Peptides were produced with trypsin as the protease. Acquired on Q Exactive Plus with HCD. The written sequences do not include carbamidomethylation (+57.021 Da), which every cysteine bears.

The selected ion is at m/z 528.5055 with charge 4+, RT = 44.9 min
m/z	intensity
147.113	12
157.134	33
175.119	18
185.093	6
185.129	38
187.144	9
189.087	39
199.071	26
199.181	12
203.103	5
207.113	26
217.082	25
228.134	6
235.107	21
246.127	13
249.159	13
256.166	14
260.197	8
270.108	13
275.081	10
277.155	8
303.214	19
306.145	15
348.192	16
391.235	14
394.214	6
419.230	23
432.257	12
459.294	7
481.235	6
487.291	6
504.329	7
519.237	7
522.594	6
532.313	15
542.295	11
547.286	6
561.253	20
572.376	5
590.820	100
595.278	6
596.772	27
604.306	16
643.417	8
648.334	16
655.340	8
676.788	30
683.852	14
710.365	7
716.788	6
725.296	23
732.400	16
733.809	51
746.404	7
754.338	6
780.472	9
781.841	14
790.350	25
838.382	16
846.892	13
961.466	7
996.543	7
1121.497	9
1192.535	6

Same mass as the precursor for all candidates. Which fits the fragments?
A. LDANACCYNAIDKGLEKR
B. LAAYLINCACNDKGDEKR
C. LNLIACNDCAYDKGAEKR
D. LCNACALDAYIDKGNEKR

Answer: B

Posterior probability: 99%
Marked peaks:
| m/z | ion |
|---|---|
| 157.13 | a2 |
| 175.12 | y1 |
| 185.13 | b2 |
| 207.11 | int AY-28 |
| 228.13 | int IN |
| 235.11 | int AY |
| 249.16 | int YL-28 |
| 256.17 | b3 |
| 275.08 | int NC |
| 277.16 | int YL |
| 303.21 | y2 |
| 306.15 | int AAY |
| 348.19 | int AYL |
| 391.24 | a4 |
| 419.23 | b4 |
| 432.26 | y3 |
| 481.24 | y8(2+) |
| 532.31 | b5 |
| 547.29 | y4 |
| 561.25 | y9(2+) |
| 596.77 | y10(2+) |
| 604.31 | y5 |
| 676.79 | y11(2+) |
| 725.30 | y12-17(2+) |
| 732.40 | y6 |
| 733.81 | y12(2+) |
| 781.84 | y13-17(2+) |
| 790.35 | y13(2+) |
| 838.38 | y14-17(2+) |
| 846.89 | y14(2+) |
| 961.47 | y8 |
| 1121.50 | y9 |
| 1192.54 | y10 |